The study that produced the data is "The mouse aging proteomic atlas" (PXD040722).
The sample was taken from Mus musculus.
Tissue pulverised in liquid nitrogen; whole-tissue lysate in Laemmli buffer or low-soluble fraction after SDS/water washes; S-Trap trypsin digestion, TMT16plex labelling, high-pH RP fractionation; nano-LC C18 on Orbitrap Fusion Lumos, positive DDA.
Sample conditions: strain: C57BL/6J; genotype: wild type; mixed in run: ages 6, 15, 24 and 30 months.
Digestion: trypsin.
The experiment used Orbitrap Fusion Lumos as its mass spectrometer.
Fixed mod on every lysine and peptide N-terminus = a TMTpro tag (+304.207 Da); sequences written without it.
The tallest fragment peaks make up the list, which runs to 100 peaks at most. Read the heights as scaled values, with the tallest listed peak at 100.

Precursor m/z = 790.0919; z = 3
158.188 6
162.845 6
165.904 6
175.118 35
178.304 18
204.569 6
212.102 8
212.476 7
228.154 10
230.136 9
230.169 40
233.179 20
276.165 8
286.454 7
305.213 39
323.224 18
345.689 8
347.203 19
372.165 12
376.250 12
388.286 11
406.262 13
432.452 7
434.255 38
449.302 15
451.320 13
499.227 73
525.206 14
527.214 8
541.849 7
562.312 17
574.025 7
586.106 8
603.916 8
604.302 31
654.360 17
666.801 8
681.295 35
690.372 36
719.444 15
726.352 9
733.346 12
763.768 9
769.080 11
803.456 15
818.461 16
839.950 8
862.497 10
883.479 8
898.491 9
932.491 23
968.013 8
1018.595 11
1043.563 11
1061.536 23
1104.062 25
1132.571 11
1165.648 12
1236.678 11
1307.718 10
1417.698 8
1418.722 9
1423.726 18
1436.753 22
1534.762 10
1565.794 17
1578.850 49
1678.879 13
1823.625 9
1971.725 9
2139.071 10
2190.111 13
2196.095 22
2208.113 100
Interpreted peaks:
175.12  y1
276.17  y2
347.20  y3
604.30  y5
733.35  y6
1165.65  y7
1236.68  y8
1307.72  y9
654.36  y9^2
1436.75  y10
1565.79  y11
1678.88  y12
839.95  y12^2
968.01  y14^2
434.26  b1
562.31  b2
690.37  b3
803.46  b4
932.49  b5
1061.54  b6
1132.57  b7
818.46  b9^2
406.26  a1
305.21  cleaved tag
Best candidate: EQQLEEAAKEQEATR [99%]
Molecular formula: C87[13C]14H168N24[15N]4O36
Calculated mass: 2367.2527 Da
Mass error: +0.5 ppm
Cleavages seen: 13 of 14
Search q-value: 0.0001
Protein: Nuclear mitotic apparatus protein 1 (Numa1, E9Q7G0)
Position in protein: 558-572
Taxon: Mus musculus
Observed mass: 2367.254 Da
Residues whose order the peaks leave open: Q11-E12